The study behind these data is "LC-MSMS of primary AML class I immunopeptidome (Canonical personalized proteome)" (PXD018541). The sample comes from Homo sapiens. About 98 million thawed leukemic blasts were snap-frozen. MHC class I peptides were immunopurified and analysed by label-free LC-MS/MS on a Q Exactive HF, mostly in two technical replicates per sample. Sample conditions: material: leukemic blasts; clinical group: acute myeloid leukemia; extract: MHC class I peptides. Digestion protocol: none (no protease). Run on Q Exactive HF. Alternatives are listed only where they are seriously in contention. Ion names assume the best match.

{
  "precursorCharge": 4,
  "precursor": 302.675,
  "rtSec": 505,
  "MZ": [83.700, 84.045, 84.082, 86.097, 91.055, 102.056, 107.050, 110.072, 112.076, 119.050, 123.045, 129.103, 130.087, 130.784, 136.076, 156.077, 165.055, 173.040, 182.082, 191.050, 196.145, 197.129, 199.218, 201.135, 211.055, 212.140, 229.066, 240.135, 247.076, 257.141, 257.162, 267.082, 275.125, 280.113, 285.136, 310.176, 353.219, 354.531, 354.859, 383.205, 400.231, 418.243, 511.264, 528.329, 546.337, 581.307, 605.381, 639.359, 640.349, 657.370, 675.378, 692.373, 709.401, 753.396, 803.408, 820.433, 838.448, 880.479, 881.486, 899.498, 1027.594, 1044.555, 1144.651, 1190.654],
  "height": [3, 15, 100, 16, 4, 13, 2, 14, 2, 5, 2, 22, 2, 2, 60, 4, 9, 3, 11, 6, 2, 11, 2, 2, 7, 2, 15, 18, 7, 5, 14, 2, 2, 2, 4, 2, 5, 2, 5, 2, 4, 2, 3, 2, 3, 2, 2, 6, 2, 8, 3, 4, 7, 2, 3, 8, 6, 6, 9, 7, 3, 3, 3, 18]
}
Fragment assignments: 182.08 y1 +Y | 310.18 y2 +K | 581.31 y4 +RD | 709.40 y5 +K | 838.45 y6 +E | 257.16 b2 +KQ | 692.37 y5-NH3 | 820.43 y6-H2O | 240.14 b2-NH3 | 353.22 b3-NH3 | 881.49 b7-NH3 | 400.23 int KRD | 528.33 int KRDK | 84.05 immonium E-H2O | 84.08 immonium K-NH3 | 86.10 immonium L/I | 102.06 immonium E | 136.08 immonium Y
Candidate: KQIEKRDKY (confident)
Formula: C53H90N16O16
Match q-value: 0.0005
Source protein: Pre-mRNA-splicing factor SYF2 (SYF2, O95926)
Residues the ladder does not order: K1-Q2, R6-D7